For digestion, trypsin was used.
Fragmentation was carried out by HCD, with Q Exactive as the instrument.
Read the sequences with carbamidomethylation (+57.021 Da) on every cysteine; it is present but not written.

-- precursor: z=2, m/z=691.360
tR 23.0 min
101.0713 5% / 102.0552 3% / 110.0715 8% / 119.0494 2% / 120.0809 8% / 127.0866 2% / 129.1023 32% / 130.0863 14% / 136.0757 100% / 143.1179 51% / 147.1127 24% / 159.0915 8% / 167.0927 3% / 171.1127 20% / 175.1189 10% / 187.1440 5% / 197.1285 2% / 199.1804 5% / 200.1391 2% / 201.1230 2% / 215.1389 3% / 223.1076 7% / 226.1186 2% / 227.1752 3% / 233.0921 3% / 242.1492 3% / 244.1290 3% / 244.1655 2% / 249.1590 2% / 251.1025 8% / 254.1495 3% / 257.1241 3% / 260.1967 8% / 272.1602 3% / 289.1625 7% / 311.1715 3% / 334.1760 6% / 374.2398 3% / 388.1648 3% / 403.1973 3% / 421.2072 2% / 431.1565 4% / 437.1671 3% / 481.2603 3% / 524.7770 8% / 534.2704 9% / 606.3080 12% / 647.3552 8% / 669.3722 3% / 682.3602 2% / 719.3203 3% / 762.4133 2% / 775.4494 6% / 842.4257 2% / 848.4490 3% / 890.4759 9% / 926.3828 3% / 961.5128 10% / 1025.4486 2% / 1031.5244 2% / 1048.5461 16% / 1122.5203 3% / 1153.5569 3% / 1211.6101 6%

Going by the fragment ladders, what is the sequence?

The precursor's neutral mass is 1380.705 Da, given m/z 691.360 and charge 2+.

y ions read from the C-terminal end; the starting point is water plus a proton (19.018):
y1 147.1127: +128.0949 = K
y2 260.1967: +113.0840 = L/I
y3 374.2398: +114.0431 = N
y4 534.2704: +160.0306 = C(+57.02)
y5 647.3552: +113.0848 = L/I
y6 775.4494: +128.0942 = K
y7 890.4759: +115.0265 = D
y8 961.5128: +71.0369 = A
y9 1048.5461: +87.0333 = S
y10 1211.6101: +163.0640 = Y
Interval from the last y ion to the full peptide (MH+): 170.10 = tentatively A + V, or G + L/I, order unknown

b ions in order from the N-terminus, measured from a proton (1.007):
b2 171.1127: +170.1054 = tentatively A + V, or G + L/I, order unknown
b3 334.1760: +163.0633 = Y
b4 421.2072: +87.0312 = S
b? 848.4490: +427.2418 = residues left unassigned
b? 1122.5203: +274.0713 = tentatively C(+57.02) + N, order unknown
Gap from the last b ion to MH+ - H2O: 241.18 = tentatively K + L/I, order unknown

That gives [170.1054 Da]YSADKLCNLK; these steps do not settle the rest. Each L may be isoleucine.

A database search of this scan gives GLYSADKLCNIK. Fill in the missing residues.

170.1054: GL, 170.106 by calculation
Calculated mass 1380.707 Da; observed 1380.705 Da.

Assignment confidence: secure, 99%
Peaks accounted for:
- 147.1127: y1
- 260.1967: y2
- 374.2398: y3
- 534.2704: y4
- 647.3552: y5
- 775.4494: y6
- 890.4759: y7
- 961.5128: y8
- 481.2603: y8++
- 1048.5461: y9
- 524.7770: y9++
- 1211.6101: y10
- 606.3080: y10++
- 171.1127: b2
- 334.1760: b3
- 421.2072: b4
- 848.4490: b8
- 1122.5203: b10
- 129.1023: y1-H2O
- 130.0863: y1-NH3
- 1031.5244: y9-NH3
- 403.1973: b4-H2O
- 143.1179: a2
- 682.3602: prec-H2O++
- 223.1076: int(YS-CO)
- 233.0921: int(YS-H2O)
- 244.1290: int(DK)
- 251.1025: int(YS)
- 388.1648: int(LCN)
- 437.1671: int(YSAD)
- 136.0757: imm(Y)